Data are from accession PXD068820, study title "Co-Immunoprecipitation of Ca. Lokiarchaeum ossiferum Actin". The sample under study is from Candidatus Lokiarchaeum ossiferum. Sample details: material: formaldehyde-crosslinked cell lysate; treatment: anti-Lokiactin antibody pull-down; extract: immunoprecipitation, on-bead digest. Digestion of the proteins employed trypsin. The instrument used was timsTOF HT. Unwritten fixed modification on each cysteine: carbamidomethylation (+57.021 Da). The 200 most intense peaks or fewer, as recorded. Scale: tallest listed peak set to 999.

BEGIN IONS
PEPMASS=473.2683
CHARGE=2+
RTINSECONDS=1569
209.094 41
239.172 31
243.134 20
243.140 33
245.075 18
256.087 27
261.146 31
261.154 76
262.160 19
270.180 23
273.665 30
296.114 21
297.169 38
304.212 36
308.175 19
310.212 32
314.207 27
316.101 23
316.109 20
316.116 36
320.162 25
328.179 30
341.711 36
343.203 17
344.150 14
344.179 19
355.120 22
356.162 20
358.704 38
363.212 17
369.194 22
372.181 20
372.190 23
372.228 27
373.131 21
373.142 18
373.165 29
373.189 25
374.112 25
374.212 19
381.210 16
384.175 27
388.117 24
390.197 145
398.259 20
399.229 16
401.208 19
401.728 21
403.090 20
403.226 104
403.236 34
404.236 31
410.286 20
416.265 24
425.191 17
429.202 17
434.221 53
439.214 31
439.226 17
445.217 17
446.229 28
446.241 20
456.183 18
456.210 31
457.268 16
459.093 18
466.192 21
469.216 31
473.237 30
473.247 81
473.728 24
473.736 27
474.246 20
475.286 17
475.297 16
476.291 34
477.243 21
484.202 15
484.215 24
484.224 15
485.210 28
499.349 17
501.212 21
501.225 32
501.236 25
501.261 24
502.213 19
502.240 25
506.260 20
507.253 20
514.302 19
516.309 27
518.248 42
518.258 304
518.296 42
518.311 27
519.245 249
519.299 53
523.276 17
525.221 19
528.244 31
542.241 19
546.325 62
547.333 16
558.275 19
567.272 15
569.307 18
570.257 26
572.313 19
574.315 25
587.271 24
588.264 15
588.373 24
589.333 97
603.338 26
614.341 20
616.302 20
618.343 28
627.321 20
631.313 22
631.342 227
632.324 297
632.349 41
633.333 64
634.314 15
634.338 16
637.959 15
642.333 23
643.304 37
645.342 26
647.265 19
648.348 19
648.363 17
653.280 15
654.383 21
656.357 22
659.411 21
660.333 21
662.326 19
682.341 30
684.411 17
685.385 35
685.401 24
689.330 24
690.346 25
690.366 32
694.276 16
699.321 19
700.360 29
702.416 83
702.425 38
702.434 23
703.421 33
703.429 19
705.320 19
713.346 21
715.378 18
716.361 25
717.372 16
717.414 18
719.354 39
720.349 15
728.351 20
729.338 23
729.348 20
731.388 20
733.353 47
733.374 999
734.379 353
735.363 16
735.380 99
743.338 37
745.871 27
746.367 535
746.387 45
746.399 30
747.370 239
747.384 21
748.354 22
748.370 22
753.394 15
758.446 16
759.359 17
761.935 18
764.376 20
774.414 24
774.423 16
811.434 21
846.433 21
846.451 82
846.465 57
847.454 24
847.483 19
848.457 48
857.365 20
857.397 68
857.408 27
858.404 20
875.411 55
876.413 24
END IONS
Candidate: VITLEENK
Match confidence: 99%
Mods: none
Chemical formula: C41H72N10O15
Theoretical neutral mass: 944.5179 Da
Precursor mass error: +4.4 ppm
Share of listed intensity explained: 30%
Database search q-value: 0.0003
Source protein: Small ribosomal subunit protein eS6 (rps6e, A0ABY6HRG8)
Position in protein: 27-34
Organism: Candidatus Lokiarchaeum
Neutral mass: 944.522 Da
Residues whose order the peaks leave open: N7-K8
Fragment ions:
y6	733.374
y6 iso1	734.379
y5	632.324
y4	519.245
y3	390.197
y6 iso2	735.380
y7	846.451
y2	261.154
y5 iso1	633.333
b6	685.385
y4-H2O	501.225
y3-NH3	373.165
b3	314.207
y7 iso1	847.454
y3-H2O	372.190
internal TLE	344.179
y2 iso1	262.160
internal ITLE	457.268
y5 iso2	634.338